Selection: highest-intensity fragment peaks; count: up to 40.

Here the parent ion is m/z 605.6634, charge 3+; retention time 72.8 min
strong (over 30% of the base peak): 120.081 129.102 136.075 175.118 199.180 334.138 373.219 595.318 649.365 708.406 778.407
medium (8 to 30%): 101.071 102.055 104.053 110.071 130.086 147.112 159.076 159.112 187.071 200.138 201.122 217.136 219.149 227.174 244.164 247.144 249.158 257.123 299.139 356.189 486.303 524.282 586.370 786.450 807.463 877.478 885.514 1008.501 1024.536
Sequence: LLEQHTGTQVLAYVSR
ID confidence: 90%
Modified residues: none
Mass error: -0.2 ppm
From protein: Chorismate synthase (AXG93_1154s1170, A0A176WSY8)
Location: 205-220
Species: Marchantia polymorpha
Stretches of unproven order: E3-Q9, Y13-S15
Matched peaks: 101.071 -> imm Q; 102.055 -> imm E; 110.071 -> imm H; 136.075 -> imm Y; 175.118 -> y1; 199.180 -> a2; 227.174 -> b2; 524.282 -> y4; 595.318 -> y5; 708.406 -> y6; 807.463 -> y7; 1008.501 -> b9

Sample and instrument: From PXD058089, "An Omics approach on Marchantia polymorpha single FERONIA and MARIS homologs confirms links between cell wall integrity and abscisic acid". The sample was taken from Marchantia polymorpha. Sample details: run type: fraction series; material: thallus with rhizoids; pooled conditions: Tak-1, Tak-2, Mpfer-1, Mpmri-1; extract: strong cation exchange fractionation; fraction: SCX fraction 8. Peptides were generated by digestion with trypsin. Fragmentation: HCD; instrument: Q Exactive Plus.